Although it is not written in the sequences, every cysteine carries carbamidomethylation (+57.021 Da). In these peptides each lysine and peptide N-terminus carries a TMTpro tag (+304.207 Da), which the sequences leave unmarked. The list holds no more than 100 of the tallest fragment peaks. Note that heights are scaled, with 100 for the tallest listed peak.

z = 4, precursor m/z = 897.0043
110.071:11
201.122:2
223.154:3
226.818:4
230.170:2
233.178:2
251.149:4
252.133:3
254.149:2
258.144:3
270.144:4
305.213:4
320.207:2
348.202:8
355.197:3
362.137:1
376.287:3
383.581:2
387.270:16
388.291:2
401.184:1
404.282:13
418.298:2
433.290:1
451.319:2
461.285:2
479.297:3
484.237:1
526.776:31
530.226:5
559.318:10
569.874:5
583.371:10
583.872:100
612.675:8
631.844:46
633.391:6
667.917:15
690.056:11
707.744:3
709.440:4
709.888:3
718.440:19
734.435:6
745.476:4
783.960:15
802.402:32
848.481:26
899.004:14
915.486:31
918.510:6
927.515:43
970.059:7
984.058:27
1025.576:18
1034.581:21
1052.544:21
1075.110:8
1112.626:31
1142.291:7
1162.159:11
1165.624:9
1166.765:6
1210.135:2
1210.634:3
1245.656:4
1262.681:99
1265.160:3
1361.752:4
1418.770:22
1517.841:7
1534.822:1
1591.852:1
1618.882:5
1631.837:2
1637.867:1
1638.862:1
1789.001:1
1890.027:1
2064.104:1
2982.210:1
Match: VTGATKPATMETGLTVGVPLHINEGDVLR
Confidence: firm, 99%
Molecular formula: C145[13C]14H268N38[15N]4O48S
Precursor error: -0.3 ppm
Intensity explained: 89%
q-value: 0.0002
Protein: Elongation factor P (efp, Q6MKB4)
Protein's organism: Bdellovibrio bacteriovorus
Measured neutral mass: 3583.988 Da
Stretches of unproven order: T2-A4, P7-A8, N23-E24, G25-D26, V27-R29
Fragment assignments: {"imm. H": 110.071, "int(TV)": 201.122, "int(LH-CO)": 223.154, "int(LH)": 251.149, "int(PAT-H2O)": 252.133, "int(GVP)": 254.149, "int(TVG)": 258.144, "int(PAT)": 270.144, "cleaved tag": 305.213, "int(PLH)": 348.202, "int(TME)": 362.137, "a1": 376.287, "y3": 387.270, "int(PATM)": 401.184, "b1": 404.282, "int(PLHI)": 461.285, "y9^2": 526.776, "int(PATME)": 530.226, "y5": 559.318, "b6^2": 583.872, "y11^2": 631.844, "b4": 633.391, "b8^2": 667.917, "b9-H2O^2": 709.440, "y13^2": 709.888, "b9^2": 718.440, "b5": 734.435, "b10^2": 783.960, "y7": 802.402, "b11^2": 848.481, "b12^2": 899.004, "y8": 915.486, "b13-H2O^2": 918.510, "b13^2": 927.515, "b14^2": 984.058, "b15-H2O^2": 1025.576, "b15^2": 1034.581, "y9": 1052.544, "b16-H2O^2": 1075.110, "b17^2": 1112.626, "b18^2": 1162.159, "y10": 1165.624, "y23^2": 1210.135, "y23^2 13C": 1210.634, "y11-NH3": 1245.656, "y11": 1262.681, "y12": 1361.752, "y13": 1418.770, "y14": 1517.841, "y15": 1618.882, "y17": 1789.001, "y18": 1890.027}

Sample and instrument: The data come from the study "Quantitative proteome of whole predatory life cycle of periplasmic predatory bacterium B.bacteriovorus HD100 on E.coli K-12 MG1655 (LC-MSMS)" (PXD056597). Sample species: Bdellovibrio bacteriovorus HD100. Experimental condition: strain: HD100 and K-12 MG1655; material: cell pellet; genotype: wild type; medium: Ca/HEPES buffer. Protein digestion was performed with trypsin. These spectra were measured on Orbitrap Fusion Lumos.